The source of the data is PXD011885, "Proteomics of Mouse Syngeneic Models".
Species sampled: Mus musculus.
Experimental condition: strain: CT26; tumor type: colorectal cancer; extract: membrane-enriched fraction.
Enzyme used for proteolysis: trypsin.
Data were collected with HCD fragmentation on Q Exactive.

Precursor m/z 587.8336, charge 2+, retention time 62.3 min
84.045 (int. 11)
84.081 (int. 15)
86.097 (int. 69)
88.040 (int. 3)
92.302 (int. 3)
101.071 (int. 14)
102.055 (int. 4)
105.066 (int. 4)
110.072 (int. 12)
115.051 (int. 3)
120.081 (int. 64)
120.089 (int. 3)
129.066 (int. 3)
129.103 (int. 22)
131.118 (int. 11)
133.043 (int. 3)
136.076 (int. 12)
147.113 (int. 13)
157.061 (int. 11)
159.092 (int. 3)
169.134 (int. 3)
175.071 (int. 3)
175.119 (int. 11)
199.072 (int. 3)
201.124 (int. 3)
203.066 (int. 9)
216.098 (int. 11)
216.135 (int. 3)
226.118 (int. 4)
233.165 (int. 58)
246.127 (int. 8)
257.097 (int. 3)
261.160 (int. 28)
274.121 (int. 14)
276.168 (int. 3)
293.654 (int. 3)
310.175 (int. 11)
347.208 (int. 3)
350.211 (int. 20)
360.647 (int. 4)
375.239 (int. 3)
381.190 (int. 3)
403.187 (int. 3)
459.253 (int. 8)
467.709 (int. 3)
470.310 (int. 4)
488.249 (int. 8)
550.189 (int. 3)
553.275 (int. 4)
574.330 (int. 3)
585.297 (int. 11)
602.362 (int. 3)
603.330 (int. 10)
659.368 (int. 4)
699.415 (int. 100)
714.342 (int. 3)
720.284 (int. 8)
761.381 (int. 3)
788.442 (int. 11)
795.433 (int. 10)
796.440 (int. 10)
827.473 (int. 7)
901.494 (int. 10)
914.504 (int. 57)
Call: FLSQPQVVTR
Probability correct: 99%
Other possibilities: -
Modifications: none
Share of listed intensity explained: 60%
Neutral mass: 1173.653 Da
Order not fixed by the main ion series: F1-L2, Q6-V7
Interpreted peaks:
m/z 84.045: immonium Q-NH3
m/z 86.097: immonium L/I
m/z 101.071: immonium Q
m/z 120.081: immonium F
m/z 175.119: y1
m/z 201.124: int(LS)
m/z 216.098: int(SQ)
m/z 226.118: int(QP)
m/z 233.165: a2
m/z 261.160: b2
m/z 276.168: y2
m/z 350.211: y6²⁺
m/z 375.239: y3
m/z 602.362: y5
m/z 699.415: y6
m/z 827.473: y7
m/z 914.504: y8